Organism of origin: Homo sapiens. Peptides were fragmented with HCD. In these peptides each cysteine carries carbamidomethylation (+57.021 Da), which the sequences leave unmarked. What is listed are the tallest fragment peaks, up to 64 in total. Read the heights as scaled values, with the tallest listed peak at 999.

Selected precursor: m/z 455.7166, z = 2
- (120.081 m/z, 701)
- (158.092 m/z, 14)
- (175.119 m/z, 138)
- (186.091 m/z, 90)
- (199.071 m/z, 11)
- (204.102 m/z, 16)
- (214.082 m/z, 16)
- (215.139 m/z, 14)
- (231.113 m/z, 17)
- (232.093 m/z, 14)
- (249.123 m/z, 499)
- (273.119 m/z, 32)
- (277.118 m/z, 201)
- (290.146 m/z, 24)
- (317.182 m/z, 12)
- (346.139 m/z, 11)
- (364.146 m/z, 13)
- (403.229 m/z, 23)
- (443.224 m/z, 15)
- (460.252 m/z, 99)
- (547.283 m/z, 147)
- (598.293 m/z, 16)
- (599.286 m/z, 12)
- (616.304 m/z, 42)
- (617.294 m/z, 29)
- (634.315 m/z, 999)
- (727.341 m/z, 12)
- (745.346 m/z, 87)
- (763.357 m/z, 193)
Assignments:
y1 +R	175.12
y2 +D	290.15
y3 +L	403.23
y4 +G	460.25
y5 +S	547.28
y6 +S	634.32
y7 +E	763.36
b2 +FE	277.12
b3 +S	364.15
y1-NH3	158.09
y2-NH3	273.12
y4-NH3	443.22
y6-H2O	616.30
y6-NH3	617.29
y7-H2O	745.35
b3-H2O	346.14
a2	249.12
int SSG-H2O	214.08
int SSG	232.09
imm. F	120.08
Putative IDs: {"FESSGLDR": "almost certain"}
Formula: C38H59N11O15
Calculated monoisotopic mass: 909.4192 Da
Error: -0.6 ppm
Share of listed intensity explained: 94%
Bond coverage: 7 of 7
Protein's organism: Homo sapiens
Residues whose order the peaks leave open: none